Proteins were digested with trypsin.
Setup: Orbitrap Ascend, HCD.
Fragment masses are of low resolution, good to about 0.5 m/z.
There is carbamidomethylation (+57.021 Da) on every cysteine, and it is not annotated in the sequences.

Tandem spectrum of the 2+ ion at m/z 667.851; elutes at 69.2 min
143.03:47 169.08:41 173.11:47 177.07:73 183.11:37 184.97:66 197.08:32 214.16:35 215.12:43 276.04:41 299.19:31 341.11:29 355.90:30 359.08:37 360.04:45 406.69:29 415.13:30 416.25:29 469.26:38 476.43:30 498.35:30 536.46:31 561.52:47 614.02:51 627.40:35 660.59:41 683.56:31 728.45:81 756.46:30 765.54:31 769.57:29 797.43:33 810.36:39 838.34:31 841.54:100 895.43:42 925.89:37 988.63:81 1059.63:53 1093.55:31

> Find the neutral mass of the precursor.
By the relation M = (m/z − 1.00728) × 2, M is 1333.687 Da.

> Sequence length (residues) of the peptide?
12 residues in total.

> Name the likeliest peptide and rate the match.
  GFAAFLTELAER[Label:13C(6)15N(4)] (confident, 99%)

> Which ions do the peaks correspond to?
177.07 = a2 | 276.04 = b3 | 355.90 = y6-H2O^2+ | 476.43 = b5-H2O | 498.35 = y4 | 627.40 = y5 | 728.45 = y6 | 841.54 = y7 | 988.63 = y8 | 1059.63 = y9

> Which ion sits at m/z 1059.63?
At m/z 1059.63: y9, corresponding to the last 9 residues (AFLTELAER), charge 1+.

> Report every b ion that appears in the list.
b3.